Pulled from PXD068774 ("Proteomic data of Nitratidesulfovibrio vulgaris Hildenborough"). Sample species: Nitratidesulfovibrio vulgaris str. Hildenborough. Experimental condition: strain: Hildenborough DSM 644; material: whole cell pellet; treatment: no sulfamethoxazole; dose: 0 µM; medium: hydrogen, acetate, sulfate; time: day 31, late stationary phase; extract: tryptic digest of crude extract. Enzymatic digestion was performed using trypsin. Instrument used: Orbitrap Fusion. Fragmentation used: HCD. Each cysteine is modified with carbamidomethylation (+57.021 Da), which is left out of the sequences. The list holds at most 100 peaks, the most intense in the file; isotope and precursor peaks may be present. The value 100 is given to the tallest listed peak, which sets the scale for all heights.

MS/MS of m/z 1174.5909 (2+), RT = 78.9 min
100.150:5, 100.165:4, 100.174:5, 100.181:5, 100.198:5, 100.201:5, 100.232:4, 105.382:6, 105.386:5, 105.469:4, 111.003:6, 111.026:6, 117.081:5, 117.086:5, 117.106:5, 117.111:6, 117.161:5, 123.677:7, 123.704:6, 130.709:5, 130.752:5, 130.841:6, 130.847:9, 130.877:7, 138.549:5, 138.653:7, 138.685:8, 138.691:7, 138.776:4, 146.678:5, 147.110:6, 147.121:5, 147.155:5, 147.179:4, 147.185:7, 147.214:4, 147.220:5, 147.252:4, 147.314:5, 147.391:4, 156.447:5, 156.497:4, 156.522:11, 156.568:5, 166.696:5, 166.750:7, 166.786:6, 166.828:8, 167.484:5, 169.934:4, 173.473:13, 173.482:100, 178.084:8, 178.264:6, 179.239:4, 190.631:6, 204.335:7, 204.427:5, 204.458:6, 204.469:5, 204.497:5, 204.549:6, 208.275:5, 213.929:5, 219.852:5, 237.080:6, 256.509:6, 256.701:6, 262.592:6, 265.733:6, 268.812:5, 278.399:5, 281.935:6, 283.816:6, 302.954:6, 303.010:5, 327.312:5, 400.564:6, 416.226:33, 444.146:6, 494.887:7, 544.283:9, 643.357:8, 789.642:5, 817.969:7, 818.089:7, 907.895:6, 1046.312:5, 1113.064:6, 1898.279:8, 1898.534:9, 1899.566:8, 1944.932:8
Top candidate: LVFTTDLGGDGTIDNSVVQPGSR
Posterior probability: 60%
Could also be: something else, 40%
Neutral mass: 2347.167 Da
Peak assignments:
y4 416.23
y5 544.28
y6 643.36